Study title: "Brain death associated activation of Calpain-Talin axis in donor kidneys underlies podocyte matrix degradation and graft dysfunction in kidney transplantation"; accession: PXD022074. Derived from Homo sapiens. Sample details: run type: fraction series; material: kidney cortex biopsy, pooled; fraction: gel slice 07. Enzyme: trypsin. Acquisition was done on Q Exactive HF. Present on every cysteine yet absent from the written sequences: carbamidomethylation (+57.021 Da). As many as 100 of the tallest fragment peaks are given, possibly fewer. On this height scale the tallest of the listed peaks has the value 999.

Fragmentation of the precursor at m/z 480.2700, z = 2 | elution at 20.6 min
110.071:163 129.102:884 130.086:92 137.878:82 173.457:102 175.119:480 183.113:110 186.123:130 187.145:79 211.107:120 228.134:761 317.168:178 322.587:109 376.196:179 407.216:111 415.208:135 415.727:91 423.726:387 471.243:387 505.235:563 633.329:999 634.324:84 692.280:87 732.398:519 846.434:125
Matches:
1. INVKENSR | probable, 90%
PTMs: none; Elemental formula: C39H70N14O14; Precursor error: +6.1 ppm; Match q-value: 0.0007; Organism: Homo sapiens; Neutral mass: 958.525 Da
Matched peaks: {"175.119": "y1 +R", "376.196": "y3 +NS", "505.235": "y4 +E", "633.329": "y5 +K", "317.168": "y5²⁺", "732.398": "y6 +V", "846.434": "y7 +N", "423.726": "y7²⁺", "228.134": "b2 +IN", "415.208": "y7-NH3²⁺", "211.107": "b2-NH3"}